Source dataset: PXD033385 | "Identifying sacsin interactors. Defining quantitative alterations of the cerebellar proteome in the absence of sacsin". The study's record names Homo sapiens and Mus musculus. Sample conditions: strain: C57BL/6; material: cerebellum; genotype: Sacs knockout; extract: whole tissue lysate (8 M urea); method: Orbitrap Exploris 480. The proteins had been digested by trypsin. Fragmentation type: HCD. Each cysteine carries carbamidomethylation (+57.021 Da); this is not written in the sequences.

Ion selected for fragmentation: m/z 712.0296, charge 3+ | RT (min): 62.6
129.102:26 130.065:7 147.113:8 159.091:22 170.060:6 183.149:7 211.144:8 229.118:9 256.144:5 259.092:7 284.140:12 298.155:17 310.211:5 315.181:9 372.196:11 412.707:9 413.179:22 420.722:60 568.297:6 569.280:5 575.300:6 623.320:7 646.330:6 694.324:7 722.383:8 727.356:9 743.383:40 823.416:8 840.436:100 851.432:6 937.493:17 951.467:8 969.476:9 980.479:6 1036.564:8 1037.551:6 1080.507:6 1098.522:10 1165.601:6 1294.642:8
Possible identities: {"WKPWEPLVEEPPANQWK": 0.99}
Protein: NADH dehydrogenase [ubiquinone] 1 alpha subcomplex subunit 5 (Ndufa5, Q9CPP6)
Residues: 97-113
Species: Mus musculus
Measured neutral mass: 2133.067 Da
Residues whose order the peaks leave open: W1-K2, P3-E5, A13-W16
Ions assigned: 129.102 y1-H2O | 147.113 y1 | 159.091 imm(W) | 183.149 PL-CO internal | 211.144 PL internal | 229.118 VE internal | 256.144 PW-CO internal | 259.092 EE internal | 284.140 PW internal | 298.155 b2-NH3 | 310.211 PLV internal | 315.181 b2 | 372.196 y6 2+ | 412.707 b6 2+ | 413.179 PWE internal | 420.722 y7 2+ | 568.297 PLVEE internal | 623.320 PWEPL internal | 646.330 y5 | 722.383 PWEPLV internal | 727.356 b5 | 743.383 y6 | 823.416 y7-NH3 | 840.436 y7 | 937.493 b7 | 951.467 y8-H2O | 969.476 y8 | 1036.564 b8 | 1080.507 y9-H2O | 1098.522 y9 | 1165.601 b9 | 1294.642 b10